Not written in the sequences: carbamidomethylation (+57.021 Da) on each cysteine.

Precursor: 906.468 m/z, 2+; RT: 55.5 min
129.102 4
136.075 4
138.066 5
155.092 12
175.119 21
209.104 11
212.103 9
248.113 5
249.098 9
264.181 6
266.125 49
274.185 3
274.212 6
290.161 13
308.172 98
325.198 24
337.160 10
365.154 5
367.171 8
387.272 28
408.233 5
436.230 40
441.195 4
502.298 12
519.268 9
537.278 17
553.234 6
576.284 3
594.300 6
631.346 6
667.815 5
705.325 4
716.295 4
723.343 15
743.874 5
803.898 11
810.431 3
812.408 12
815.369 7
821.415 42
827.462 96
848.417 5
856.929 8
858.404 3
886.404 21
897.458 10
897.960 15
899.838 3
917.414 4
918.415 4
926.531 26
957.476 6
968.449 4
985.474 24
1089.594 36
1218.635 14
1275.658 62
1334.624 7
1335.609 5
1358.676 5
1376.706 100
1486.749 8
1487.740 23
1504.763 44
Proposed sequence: VAHQTGEYVPVEDLVR, probability 99%
Mods: none | Monoisotopic mass: 1810.9214 Da | Share of listed intensity explained: 86% | Bonds covered: 14 of 15 | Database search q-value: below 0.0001 | Observed mass: 1810.921 Da | Stretches of unproven order: P10-V11
Annotation: {"175.12": "y1", "274.19": "y2", "387.27": "y3", "502.30": "y4", "631.35": "y5", "827.46": "y7", "926.53": "y8", "1089.59": "y9", "1218.64": "y10", "1275.66": "y11", "1376.71": "y12", "1504.76": "y13", "821.42": "y14²⁺", "856.93": "y15²⁺", "308.17": "b3", "436.23": "b4", "537.28": "b5", "594.30": "b6", "723.34": "b7", "886.40": "b8", "985.47": "b9", "810.43": "y7-NH3", "1486.75": "y13-H2O", "1487.74": "y13-NH3", "743.87": "y13-H2O²⁺", "812.41": "y14-H2O²⁺", "848.42": "y15-NH3²⁺", "290.16": "b3-H2O", "519.27": "b5-H2O", "576.28": "b6-H2O", "705.33": "b7-H2O", "968.45": "b9-NH3", "408.23": "a4", "957.48": "a9", "897.46": "parent-H2O²⁺", "897.96": "parent-NH3²⁺", "209.10": "internal-AH", "266.13": "internal-HQ", "337.16": "internal-AHQ", "367.17": "internal-HQT", "441.20": "internal-PVED", "136.08": "imm(Y)"}

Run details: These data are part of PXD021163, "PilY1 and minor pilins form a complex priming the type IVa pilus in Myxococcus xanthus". The sample is from Myxococcus xanthus DK 1622. Conditions of this sample: strain: DK1622 derivative. Enzyme: trypsin. The data come from Q Exactive.